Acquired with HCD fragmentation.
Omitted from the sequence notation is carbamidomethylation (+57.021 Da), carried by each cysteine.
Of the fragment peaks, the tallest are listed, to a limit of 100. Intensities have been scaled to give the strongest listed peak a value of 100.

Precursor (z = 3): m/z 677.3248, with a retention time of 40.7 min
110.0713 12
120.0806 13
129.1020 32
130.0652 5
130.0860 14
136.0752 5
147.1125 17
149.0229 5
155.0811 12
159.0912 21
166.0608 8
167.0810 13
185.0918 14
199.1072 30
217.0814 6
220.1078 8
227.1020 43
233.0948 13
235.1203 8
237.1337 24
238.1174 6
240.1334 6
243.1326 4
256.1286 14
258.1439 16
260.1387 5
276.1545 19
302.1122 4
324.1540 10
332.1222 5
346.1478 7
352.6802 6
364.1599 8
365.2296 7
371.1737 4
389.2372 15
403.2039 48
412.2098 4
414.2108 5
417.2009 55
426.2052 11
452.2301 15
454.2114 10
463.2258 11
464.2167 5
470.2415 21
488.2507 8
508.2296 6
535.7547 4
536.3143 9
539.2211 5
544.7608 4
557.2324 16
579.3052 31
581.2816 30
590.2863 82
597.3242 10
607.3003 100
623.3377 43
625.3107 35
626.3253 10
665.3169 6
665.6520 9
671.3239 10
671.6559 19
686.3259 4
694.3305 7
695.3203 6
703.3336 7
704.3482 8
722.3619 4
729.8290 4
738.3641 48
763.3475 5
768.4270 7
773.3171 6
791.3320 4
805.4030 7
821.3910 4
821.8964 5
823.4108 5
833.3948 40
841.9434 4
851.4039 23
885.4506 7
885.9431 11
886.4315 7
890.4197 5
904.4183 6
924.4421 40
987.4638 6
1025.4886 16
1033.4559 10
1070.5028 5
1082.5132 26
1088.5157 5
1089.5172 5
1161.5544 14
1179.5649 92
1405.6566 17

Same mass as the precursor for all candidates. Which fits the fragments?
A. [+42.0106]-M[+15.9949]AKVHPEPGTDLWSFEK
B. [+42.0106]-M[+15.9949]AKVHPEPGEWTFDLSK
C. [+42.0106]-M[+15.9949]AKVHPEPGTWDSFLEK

Answer: C
The matched b and y ions number 16 for A, 14 for B and 19 for C.

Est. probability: 0.99
Assigned peaks:
607.3003: b5-H2O+
1179.5649: y10+
590.2863: y10++
417.2009: b7-H2O++
738.3641: y6+
623.3377: y5+
227.1020: int(PE)
833.3948: b7-H2O+
924.4421: y7+
625.3107: b5+
129.1020: y1-H2O+
581.2816: y10-H2O++
199.1072: int(PE-CO)
1082.5132: y9+
237.1337: int(VH)
851.4039: b7+
470.2415: b4-H2O+
159.0912: imm W
671.6559: parent-NH3+++
276.1545: y2+
147.1125: y1+
1405.6566: y12+
557.2324: int(PGTWD)
1025.4886: y8+
258.1439: y2-H2O+
389.2372: y3+
1161.5544: y10-H2O+
130.0860: y1-NH3+
256.1286: int(PGT)
120.0806: imm F
233.0948: a2+
110.0713: imm H
155.0811: int(PG)
463.2258: int(VHPE)
426.2052: b7++
671.3239: parent-H2O+++
454.2114: y7-NH3++
324.1540: int(PEP)
235.1203: int(HP)
488.2507: b4+
704.3482: b6-H2O+
364.1599: int(HPE)
703.3336: y12++
365.2296: int(KVH)
346.1478: int(HPE-H2O)
885.4506: y15++
694.3305: y12-H2O++
987.4638: b9-H2O+
238.1174: int(PGT-H2O)
352.6802: b6-H2O++
695.3203: b12-H2O++
823.4108: a7+
763.3475: y13-NH3++
1089.5172: b10-H2O+ M+1
821.8964: y14++ M+1
1088.5157: b10-H2O+
821.3910: y14++
302.1122: int(WD)
722.3619: b6+
544.7608: b10-H2O++
371.1737: b3-H2O+
243.1326: int(LE)